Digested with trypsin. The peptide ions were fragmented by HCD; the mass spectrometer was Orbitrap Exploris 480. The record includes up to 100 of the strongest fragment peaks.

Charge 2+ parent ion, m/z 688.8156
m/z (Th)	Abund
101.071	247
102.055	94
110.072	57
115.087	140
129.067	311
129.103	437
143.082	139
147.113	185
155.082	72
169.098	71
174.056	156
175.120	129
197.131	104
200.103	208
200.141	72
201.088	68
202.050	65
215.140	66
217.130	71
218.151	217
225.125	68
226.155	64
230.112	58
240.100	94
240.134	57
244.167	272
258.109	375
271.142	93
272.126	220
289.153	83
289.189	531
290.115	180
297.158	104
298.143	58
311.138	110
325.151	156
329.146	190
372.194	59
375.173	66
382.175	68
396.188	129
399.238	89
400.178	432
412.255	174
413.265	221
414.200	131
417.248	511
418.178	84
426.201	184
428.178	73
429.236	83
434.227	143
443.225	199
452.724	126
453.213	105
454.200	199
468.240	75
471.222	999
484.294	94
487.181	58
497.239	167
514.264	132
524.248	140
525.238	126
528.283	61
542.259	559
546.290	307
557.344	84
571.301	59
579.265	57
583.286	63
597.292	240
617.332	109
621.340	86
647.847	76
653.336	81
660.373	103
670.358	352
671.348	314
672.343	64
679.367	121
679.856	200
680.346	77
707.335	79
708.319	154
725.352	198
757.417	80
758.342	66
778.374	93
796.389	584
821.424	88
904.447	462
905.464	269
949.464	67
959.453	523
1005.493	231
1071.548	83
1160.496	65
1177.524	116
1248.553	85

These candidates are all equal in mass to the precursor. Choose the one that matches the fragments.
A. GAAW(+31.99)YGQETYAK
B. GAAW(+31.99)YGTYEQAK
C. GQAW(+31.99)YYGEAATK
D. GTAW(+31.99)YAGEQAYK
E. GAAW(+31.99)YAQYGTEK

The answer is GAAW(+31.99)YAQYGTEK, option E. Series b and y, matched ions: 9 for A, 9 for B, 1 for C, 2 for D and 11 for E.

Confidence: strong
Identified fragments: 471.222: y8-H2O²⁺ | 796.389: y7 | 959.453: y8 | 129.103: y1-H2O | 129.067: b2 | 101.071: a2 | 597.292: y5 | 200.103: b3 | 725.352: y6 | 147.113: y1 | 708.319: y6-NH3 | 434.227: y4 | 1177.524: y9 | 102.055: E immonium | 778.374: y7-H2O | 1248.553: y10 | 418.178: b4 | 707.335: y6-H2O | 1160.496: y9-NH3